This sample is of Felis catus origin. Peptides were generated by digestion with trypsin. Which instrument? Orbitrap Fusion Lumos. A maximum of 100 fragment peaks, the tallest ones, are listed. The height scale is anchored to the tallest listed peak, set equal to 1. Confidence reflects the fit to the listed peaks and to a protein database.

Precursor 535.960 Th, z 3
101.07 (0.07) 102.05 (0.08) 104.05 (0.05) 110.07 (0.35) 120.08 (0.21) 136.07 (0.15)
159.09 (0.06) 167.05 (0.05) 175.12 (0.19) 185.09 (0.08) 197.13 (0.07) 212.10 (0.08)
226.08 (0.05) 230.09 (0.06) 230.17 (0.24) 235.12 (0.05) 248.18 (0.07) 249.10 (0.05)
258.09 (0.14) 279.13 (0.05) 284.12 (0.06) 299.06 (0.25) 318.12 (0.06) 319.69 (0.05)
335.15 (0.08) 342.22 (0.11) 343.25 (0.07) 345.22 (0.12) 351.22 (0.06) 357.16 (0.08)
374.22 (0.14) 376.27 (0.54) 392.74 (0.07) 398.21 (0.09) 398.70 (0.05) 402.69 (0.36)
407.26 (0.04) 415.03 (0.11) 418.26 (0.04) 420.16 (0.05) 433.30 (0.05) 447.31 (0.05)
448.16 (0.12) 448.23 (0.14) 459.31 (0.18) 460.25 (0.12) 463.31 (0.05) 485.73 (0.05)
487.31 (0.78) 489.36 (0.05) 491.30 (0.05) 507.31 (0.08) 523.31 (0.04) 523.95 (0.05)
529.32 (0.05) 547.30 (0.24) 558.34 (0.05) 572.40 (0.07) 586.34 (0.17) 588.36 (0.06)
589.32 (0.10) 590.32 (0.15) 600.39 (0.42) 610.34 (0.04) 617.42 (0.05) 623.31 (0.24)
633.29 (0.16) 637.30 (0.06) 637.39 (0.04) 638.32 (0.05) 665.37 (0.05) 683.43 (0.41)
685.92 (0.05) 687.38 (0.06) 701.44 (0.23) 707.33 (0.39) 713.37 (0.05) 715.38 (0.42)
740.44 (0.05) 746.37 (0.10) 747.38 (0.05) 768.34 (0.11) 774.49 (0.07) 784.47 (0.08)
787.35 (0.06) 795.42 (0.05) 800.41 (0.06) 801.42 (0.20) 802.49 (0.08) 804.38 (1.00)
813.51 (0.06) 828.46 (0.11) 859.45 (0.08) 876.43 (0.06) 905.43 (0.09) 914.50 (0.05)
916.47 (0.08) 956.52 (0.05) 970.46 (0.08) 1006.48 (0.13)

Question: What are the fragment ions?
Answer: 175.12: y1; 230.17: whole tag; 318.12: y2-NH3; 335.15: y2; 357.16: PC[Carbamidomethyl]V internal; 374.22: b2; 402.69: y6 2+; 448.23: y3; 459.31: a3; 487.31: b3; 547.30: y4; 572.40: a4; 600.39: b4; 683.43: b5-H2O; 701.44: b5; 707.33: y5; 774.49: a6; 784.47: b6-H2O; 787.35: y6-NH3; 802.49: b6; 804.38: y6; 905.43: y7; 1006.48: y8

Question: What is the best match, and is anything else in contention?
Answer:
  [TMT6plex]-GSIITTPC[Carbamidomethyl]VIC[Carbamidomethyl]R, almost certain

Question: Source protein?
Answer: DnaJ heat shock protein family (Hsp40) member A3 (DNAJA3, A0ABI7WH61), residues 280 to 291.

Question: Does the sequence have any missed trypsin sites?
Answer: No site was missed.

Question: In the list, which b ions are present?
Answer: b2, b3, b4, b5 and b6.